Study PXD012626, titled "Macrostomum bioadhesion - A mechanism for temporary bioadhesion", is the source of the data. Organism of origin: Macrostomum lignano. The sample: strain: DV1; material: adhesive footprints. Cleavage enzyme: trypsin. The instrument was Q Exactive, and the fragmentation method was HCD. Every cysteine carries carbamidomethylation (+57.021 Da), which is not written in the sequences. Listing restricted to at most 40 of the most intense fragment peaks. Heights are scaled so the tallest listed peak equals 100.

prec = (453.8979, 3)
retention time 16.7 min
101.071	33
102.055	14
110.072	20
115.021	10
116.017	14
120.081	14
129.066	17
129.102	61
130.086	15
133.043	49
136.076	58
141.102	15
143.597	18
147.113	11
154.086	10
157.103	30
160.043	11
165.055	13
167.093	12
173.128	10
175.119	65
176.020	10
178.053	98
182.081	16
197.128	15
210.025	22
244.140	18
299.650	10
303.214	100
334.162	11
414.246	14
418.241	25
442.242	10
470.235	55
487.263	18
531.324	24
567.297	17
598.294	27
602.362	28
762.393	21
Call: RSPEQCAIDKR
ID confidence: 99%
Modifications: only the fixed ones
Monoisotopic mass: 1358.6725 Da
Precursor error: -0.4 ppm
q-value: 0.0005
Protein match: WSC domain-containing protein (A0A1I8HKC0)
Protein positions: 214-224
Protein's organism: Macrostomum lignano
Neutral mass: 1358.672 Da
Annotated peaks: 303.214 [y2] | 175.119 [y1] | 470.235 [b4] | 133.043 [C(cam) immonium] | 101.071 [Q immonium] | 602.362 [y5] | 598.294 [b5] | 418.241 [y3] | 531.324 [y4] | 762.393 [y6] | 143.597 [y2-NH3²⁺] | 244.140 [b2] | 102.055 [E immonium] | 442.242 [a4] | 299.650 [b5²⁺]